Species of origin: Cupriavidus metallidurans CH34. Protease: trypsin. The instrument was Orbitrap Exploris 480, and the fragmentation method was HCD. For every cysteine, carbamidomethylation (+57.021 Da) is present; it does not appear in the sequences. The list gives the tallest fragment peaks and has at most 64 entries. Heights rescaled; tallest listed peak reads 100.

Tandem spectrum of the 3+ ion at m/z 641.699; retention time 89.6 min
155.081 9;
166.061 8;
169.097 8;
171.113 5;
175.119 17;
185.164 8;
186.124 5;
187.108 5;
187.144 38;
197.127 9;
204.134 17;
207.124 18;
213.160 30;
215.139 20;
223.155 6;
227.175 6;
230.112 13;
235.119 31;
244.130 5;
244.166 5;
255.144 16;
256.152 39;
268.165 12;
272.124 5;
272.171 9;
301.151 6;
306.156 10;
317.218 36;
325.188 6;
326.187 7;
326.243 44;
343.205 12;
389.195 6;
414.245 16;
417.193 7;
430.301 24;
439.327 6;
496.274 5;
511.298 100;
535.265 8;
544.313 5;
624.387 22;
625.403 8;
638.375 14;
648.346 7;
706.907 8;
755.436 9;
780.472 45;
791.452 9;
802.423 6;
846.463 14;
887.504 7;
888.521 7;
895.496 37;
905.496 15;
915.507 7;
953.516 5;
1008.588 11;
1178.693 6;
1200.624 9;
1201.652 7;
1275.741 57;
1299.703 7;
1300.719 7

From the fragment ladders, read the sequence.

Precursor record: m/z 641.699 | charge 3+ | neutral mass 1922.075 Da.

y-ion ladder, read starting at the C-terminus, from H2O plus a proton (19.018):
y1 175.119: +156.101 = R
y2 272.171: +97.052 = P
y3 343.205: +71.034 = A
y4 414.245: +71.040 = A
y5 511.298: +97.053 = P
y6 624.387: +113.089 = L/I
y? 780.472: +156.085 = perhaps R, or G + V (order unknown)
y? 895.496: +115.024 = possibly D
y? 1008.588: +113.092 = L/I
y? 1178.693: +170.105 = perhaps A + V, or G + L/I (order unknown)
y? 1275.741: +97.048 = P
Subtract the last y ion from the whole peptide (MH+): 647.34 = a gap, not read here

Take a proton (1.007) as the start and read the b series from the N-terminus:
b2 215.139: +214.132 = perhaps L/I + T (order unknown)
b? 648.346: +433.207 = a gap, not read here
b? 802.423: +154.077 = perhaps G + P (order unknown)
b? 915.507: +113.084 = L/I
b? 1200.624: +285.117 = a gap, not read here
b? 1299.703: +99.079 = V

b 802.423 plus y 1178.693 differs from the neutral mass plus two protons by 57.03 = G
b 1200.624 plus y 780.472 differs from the neutral mass plus two protons by 57.01 = G

Putting the steps together: [214.132 Da][433.207 Da]PGLL[115.024 Da]GVLPAAPR. This is not a full sequence. Any L could be I.

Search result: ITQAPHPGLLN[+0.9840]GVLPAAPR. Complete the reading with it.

Gap 214.132 -> IT (214.132)
Gap 433.207 -> QAPH (433.207)
Gap 115.024 -> N[+0.9840] (115.027)
The whole peptide comes to 1922.074 Da, against 1922.075 measured.

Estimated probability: 0.99
Peak assignments:
  175.119 y1
  272.171 y2
  343.205 y3
  414.245 y4
  511.298 y5
  256.152 y5^2+
  624.387 y6
  780.472 y8
  895.496 y9
  1008.588 y10
  1178.693 y12
  1275.741 y13
  638.375 y13^2+
  905.496 y18^2+
  215.139 b2
  648.346 b6
  802.423 b8
  915.507 b9
  1200.624 b12
  1299.703 b13
  706.907 b14^2+
  755.436 b15^2+
  255.144 y2-17
  326.187 y3-17
  496.274 y10-17^2+
  846.463 y17-17^2+
  197.127 b2-18
  325.188 b3-18
  187.144 a2
  887.504 a9
  155.081 int. PG
  169.097 int. AP
  171.113 int. GL
  185.164 int. VL-28
  207.124 int. PH-28
  213.160 int. VL
  227.175 int. LL
  230.112 int. TQ
  235.119 int. PH
  268.165 int. PGL
  272.124 int. N[+0.9840]GV
  301.151 int. TQA
  306.156 int. APH
  389.195 int. PHPG